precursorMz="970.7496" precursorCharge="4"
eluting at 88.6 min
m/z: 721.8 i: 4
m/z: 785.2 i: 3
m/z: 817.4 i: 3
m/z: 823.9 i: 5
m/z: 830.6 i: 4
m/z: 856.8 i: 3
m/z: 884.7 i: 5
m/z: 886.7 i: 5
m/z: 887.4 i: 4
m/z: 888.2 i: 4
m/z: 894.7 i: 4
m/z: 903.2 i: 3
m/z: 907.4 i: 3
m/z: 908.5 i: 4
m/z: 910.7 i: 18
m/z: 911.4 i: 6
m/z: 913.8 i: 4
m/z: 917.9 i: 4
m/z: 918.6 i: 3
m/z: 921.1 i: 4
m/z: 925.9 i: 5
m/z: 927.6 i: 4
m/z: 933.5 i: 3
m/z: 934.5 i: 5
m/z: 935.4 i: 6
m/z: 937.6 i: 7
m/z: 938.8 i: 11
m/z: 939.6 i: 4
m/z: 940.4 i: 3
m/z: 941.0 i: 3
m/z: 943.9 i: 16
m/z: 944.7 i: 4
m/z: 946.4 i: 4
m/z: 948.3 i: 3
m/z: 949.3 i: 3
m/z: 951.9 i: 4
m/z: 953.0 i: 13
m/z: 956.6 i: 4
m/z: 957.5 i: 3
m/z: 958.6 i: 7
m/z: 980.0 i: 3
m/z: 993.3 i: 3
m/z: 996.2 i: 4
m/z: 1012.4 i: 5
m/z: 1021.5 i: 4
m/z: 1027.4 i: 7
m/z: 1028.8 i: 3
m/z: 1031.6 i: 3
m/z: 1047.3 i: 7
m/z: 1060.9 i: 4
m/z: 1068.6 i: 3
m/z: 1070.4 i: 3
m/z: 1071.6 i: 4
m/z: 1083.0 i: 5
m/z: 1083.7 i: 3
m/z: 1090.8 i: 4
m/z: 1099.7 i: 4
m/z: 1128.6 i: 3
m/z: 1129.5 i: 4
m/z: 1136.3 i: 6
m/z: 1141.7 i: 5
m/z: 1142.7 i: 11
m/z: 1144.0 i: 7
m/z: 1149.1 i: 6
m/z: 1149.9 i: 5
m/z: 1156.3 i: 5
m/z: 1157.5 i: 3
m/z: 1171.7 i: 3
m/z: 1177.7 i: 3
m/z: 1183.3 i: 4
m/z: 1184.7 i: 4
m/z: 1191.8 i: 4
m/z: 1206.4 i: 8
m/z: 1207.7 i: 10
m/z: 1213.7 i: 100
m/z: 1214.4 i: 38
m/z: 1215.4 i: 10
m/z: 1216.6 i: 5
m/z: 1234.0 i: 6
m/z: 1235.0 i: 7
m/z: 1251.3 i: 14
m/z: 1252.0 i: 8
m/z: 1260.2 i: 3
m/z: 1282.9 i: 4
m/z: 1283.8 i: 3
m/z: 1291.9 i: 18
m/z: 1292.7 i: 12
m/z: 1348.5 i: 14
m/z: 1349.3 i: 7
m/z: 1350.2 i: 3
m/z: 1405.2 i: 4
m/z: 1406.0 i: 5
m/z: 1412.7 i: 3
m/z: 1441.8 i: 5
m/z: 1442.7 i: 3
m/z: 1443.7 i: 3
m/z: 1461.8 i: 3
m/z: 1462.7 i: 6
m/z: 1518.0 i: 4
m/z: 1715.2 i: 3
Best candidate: KIPDEDFIILIDGLNEAEFHKPDYGDTIVSFLSK via the M+1 peak (confidence 40%); KIPDEDFIILIDGLN[+0.9840]EAEFHKPDYGDTIVSFLSK (confidence 40%); other (confidence 20%)
A deamidated peptide is hard to tell from a heavier isotope of the unmodified one.
Peak labels, assuming the first: 938.8 is b24+++, 958.6 is b8, 1071.6 is b9, 1142.7 is y30+++, 1184.7 is b10, 1213.7 is y32+++, 1251.3 is y33+++, 1291.9 is y23++, 1348.5 is y24++, 1412.7 is b12

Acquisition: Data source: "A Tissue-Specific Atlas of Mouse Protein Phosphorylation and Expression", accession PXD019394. Sample origin: Mus musculus. Sample conditions: run type: fraction series; material: brain; extract: whole proteome, in-gel tryptic digest; fraction: 3. The peptides come from proteins digested with trypsin. For these measurements the instrument was LTQ Orbitrap and fragmentation was done by CID. Fragments were measured at unit resolution, so match them within 0.5 m/z.